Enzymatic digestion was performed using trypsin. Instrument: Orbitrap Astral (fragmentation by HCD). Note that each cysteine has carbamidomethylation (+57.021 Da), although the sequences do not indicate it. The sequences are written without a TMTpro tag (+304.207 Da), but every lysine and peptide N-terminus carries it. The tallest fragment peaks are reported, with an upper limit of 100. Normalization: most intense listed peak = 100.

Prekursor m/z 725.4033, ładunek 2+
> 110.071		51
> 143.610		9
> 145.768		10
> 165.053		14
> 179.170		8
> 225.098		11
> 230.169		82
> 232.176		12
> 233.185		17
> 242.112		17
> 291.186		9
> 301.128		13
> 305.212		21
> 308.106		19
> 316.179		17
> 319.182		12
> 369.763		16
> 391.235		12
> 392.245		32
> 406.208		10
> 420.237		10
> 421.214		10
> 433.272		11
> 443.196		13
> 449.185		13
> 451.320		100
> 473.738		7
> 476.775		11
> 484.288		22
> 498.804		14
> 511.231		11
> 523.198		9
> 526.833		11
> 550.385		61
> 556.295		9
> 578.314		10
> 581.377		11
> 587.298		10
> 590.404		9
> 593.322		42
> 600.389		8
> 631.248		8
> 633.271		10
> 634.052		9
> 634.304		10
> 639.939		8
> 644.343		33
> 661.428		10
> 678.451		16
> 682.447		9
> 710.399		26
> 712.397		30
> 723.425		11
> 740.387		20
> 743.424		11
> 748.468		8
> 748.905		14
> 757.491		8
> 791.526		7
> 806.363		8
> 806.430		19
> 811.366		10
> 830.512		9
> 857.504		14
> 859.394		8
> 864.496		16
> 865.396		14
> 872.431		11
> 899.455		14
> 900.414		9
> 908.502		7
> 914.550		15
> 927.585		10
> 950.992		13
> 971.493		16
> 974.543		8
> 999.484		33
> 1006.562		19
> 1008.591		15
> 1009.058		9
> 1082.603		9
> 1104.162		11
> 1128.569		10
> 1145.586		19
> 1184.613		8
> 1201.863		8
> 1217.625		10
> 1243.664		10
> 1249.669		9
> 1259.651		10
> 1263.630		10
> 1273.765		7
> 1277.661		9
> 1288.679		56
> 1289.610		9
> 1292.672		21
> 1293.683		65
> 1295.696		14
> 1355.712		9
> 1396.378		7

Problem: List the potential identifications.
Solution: SSNFCVK
Estimated confidence: highly likely

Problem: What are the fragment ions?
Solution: 305.212 (whole tag); 392.245 (b1); 451.320 (y1); 550.385 (y2); 593.322 (b3); 712.397 (a4); 740.387 (b4); 900.414 (b5); 971.493 (a6); 999.484 (b6)

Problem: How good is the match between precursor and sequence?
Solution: Theory gives m/z 725.4044; the error is then -1.5 ppm.

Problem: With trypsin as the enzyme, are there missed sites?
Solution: Missed cleavages: none.